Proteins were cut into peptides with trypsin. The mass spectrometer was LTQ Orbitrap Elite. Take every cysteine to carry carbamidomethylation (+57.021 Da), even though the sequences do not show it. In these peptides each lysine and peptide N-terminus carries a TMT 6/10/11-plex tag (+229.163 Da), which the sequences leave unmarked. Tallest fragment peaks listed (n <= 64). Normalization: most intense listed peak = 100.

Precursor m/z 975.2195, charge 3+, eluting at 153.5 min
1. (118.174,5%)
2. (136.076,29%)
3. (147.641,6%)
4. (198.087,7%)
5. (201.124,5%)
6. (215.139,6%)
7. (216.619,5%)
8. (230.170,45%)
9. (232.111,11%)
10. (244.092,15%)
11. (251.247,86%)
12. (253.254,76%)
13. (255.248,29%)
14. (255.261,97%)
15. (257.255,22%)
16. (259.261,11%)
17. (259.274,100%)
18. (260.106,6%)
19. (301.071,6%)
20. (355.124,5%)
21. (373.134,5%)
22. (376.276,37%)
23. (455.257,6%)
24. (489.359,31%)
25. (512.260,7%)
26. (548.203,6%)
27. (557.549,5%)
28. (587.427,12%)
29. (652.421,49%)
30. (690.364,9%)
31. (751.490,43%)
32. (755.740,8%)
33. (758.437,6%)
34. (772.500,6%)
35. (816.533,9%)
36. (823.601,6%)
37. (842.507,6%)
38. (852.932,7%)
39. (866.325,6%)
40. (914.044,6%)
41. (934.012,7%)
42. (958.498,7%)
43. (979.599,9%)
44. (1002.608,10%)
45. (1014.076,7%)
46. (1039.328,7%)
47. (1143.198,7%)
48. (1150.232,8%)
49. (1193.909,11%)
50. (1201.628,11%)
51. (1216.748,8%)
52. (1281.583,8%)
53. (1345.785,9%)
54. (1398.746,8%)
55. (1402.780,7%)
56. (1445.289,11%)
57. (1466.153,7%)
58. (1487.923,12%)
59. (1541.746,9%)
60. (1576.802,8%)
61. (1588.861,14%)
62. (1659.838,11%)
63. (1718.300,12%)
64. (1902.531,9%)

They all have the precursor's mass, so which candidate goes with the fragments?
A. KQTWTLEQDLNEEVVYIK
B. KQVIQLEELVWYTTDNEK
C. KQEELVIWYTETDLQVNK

A, namely KQTWTLEQDLNEEVVYIK. Matching the b and y ions to the spectrum gives 11 for A, 2 for B and 2 for C.

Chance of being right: 99%
Assigned peaks: 376.276 = y1+; 489.359 = y2+; 652.421 = y3+; 751.490 = y4+; 979.599 = y6+; 587.427 = b1+; 816.533 = b3+; 1002.608 = b4+; 1216.748 = b6+; 1345.785 = b7+; 1588.861 = b9+; 355.124 = int(EQD-H2O); 373.134 = int(EQD); 136.076 = Imm-Y; 230.170 = whole tag